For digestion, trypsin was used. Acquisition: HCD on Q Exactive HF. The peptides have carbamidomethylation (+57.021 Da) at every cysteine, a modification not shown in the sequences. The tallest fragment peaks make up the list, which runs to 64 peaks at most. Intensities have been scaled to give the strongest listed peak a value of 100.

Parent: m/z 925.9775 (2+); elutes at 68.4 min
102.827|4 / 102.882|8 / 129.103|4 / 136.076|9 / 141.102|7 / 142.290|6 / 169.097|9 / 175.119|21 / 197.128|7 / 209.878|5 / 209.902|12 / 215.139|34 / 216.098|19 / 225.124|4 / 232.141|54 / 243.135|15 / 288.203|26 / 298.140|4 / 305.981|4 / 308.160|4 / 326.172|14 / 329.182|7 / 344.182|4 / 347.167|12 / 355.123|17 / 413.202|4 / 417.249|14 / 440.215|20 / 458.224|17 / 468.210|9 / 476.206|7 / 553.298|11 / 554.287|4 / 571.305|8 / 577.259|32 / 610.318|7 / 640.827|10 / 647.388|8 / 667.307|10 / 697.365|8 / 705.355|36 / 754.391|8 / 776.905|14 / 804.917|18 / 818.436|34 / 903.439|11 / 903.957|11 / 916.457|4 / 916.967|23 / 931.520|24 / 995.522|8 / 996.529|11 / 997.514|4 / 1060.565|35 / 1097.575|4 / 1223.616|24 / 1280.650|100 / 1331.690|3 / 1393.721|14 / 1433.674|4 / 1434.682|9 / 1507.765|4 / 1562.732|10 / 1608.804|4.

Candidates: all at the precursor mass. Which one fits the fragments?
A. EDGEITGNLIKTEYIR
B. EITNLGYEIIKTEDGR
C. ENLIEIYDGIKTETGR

B; EITNLGYEIIKTEDGR.

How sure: almost certain
Annotation:
immonium Y	136.08
y1	175.12
a2	215.14
internal TN	216.10
b2-18	225.12
y2	232.14
b2	243.14
b3-18	326.17
internal ITN	329.18
b3	344.18
y3	347.17
b4-18	440.22
b4	458.22
y4	476.21
b5-18	553.30
b5-17	554.29
b5	571.31
y5	577.26
b6-18	610.32
y11(2+)	640.83
y12(2+)	697.37
y6	705.36
y13(2+)	754.39
y14(2+)	804.92
y7	818.44
p-18(2+)	916.97
y8	931.52
y9	1060.57
y10	1223.62
y11	1280.65
y12	1393.72
y13	1507.77
y14	1608.80